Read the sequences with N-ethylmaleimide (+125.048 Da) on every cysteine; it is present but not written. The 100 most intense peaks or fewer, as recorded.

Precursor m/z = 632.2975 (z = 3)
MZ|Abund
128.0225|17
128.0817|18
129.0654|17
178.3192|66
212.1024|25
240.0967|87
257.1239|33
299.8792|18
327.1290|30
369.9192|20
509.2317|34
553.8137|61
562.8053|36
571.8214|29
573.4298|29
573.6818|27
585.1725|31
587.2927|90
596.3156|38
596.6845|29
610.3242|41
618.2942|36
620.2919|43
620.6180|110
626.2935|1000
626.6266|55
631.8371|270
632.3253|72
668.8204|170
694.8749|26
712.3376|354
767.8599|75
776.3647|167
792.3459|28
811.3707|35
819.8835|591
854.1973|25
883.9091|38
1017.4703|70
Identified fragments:
618.2942: y5
1017.4703: y9
587.2927: y10++
668.8204: y11++
712.3376: y12++
776.3647: y13++
819.8835: y14++
883.9091: y15++
257.1239: b2
811.3707: y14-NH3++
240.0967: b2-NH3
327.1290: b3-NH3
626.2935: prec-H2O+++
626.6266: prec-H2O+++ 13C
ID: QQSQSYRPQSSNSQNR, very high, 99%
Monoisotopic mass: 1893.8678 Da | Precursor error: +1.5 ppm | Matched intensity: 70% | Backbone bonds with an ion: 8 of 15

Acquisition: Species listed for the study: Yarrowia lipolytica and Rhodotorula toruloides. Sample details: strain: IFO0880; material: cells; method: label-free data-dependent acquisition, Orbitrap Fusion Lumos. Proteins were digested with trypsin. Fragmentation used: HCD.